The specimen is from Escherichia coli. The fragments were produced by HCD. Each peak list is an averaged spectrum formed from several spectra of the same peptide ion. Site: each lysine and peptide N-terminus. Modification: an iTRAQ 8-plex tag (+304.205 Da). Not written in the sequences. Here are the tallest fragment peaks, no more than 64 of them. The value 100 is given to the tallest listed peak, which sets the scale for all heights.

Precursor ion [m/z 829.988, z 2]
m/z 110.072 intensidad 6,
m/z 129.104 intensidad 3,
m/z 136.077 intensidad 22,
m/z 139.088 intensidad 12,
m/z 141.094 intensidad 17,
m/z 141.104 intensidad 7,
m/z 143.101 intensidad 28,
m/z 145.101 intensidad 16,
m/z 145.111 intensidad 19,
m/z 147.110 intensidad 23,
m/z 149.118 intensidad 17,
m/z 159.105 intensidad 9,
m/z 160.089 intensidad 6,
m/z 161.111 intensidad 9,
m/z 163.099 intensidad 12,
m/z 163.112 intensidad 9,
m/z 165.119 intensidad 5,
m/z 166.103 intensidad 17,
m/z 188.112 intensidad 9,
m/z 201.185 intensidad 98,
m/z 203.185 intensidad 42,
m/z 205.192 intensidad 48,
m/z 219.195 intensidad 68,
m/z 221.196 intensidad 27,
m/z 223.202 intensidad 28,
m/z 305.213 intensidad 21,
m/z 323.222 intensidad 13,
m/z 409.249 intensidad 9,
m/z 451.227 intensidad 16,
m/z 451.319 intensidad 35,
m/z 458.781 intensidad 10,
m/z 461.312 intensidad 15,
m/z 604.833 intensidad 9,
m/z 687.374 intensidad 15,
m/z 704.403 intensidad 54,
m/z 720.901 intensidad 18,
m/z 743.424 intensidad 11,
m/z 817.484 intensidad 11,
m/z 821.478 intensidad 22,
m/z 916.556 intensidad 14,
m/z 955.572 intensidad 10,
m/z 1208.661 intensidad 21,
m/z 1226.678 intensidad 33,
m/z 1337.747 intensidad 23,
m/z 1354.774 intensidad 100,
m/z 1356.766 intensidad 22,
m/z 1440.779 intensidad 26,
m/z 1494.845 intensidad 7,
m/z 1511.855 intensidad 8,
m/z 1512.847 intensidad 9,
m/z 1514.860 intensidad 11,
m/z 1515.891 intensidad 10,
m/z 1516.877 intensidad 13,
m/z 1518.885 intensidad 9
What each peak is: 451.319 = y1 +K; 743.424 = y3 +YE; 955.572 = y5 +LV; 461.312 = b1 +R; 704.403 = b3 +QD; 817.484 = b4 +L; 409.249 = b4 2+; 916.556 = b5 +V; 458.781 = b5 2+; 1208.661 = b7 +YE; 604.833 = b7 2+; 687.374 = b3-NH3; 821.478 = parent-NH3 2+; 136.077 = imm. Y; 305.213 = cleaved tag
Proposed peptide: RQDLVYEK (prob. 99%)
Modifications: only the fixed ones | Molecular formula: C60[13C]14H123N19[15N]2O21 | Intensity explained: 25% | Cleavages seen: 5 of 7 | Protein's organism: Escherichia coli